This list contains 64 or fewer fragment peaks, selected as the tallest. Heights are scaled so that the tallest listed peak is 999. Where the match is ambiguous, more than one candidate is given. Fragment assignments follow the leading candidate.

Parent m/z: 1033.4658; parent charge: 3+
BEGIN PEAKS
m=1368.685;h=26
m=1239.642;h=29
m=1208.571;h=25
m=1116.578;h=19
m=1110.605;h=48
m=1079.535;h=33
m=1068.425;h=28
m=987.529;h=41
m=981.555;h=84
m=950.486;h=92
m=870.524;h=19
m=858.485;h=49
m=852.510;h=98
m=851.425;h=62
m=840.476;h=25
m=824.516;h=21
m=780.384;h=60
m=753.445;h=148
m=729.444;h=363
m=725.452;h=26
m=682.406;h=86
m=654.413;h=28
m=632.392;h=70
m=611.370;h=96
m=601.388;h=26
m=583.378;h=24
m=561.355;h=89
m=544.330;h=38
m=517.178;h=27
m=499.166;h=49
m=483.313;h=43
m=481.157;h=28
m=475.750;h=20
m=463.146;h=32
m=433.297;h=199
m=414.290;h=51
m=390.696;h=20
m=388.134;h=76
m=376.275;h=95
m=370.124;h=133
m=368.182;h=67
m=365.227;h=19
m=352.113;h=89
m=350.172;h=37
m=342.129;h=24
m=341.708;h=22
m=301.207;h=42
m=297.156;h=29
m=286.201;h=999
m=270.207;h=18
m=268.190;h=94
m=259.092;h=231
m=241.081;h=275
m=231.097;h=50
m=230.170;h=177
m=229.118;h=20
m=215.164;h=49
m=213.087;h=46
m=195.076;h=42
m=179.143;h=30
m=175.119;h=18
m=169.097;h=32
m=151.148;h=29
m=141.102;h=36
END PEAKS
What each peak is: y_1 +K(tmt) 376.275; y_2 +G 433.297; y_3 +Q 561.355; y_4 +A 632.392; y_5 +P 729.444; y_5^2 365.227; y_6 +E 858.485; y_7 +E 987.529; y_8 +E 1116.578; b_1 +(tmt)-A 301.207; b_2 +L 414.290; b_5 +S(ph)QA 780.384; b_6 +A 851.425; b_7 +V 950.486; b_8 +E 1079.535; b_9 +E 1208.571; y_3-NH3 544.330; y_6-H2O 840.476; b_3-H3PO4 483.313; b_4-H3PO4 611.370; b_5-H3PO4 682.406; b_6-H3PO4 753.445; b_7-H3PO4 852.510; b_8-H3PO4 981.555; b_9-H3PO4 1110.605; b_10-H3PO4 1239.642; b_11-H3PO4 1368.685; internal PA-CO 141.102; internal PA 169.097; internal VE 229.118; internal EE-CO 231.097; internal EE-H2O 241.081; internal EE 259.092; internal PAQ 297.156; internal EEE-H2O 370.124; internal EEE 388.134; internal EEEE 517.178; intact tag 230.170
Peptide: (tmt)-ALS(ph)QAAVEEEEEEEEEEEPAQGK(tmt)
Certainty: 0.90
Precursor mass error: -4.8 ppm | Share of listed intensity explained: 62% | From protein: RRP12-like protein (RRP12, Q5JTH9) | Location: 1047-1069 | Organism: Homo sapiens | Order taken from the database: S3-A5

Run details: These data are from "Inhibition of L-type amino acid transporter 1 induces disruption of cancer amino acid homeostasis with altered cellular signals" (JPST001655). Organism of origin: Homo sapiens. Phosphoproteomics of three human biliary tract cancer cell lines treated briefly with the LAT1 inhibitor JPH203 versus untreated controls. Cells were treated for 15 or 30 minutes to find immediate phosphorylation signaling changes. Recorded for this sample: material: biliary tract cancer cells; strain: KKU-100; time: 15 min; extract: Fe(III)-IMAC phosphopeptide enrichment. Cleaved with trypsin. Spectrometer: Q Exactive.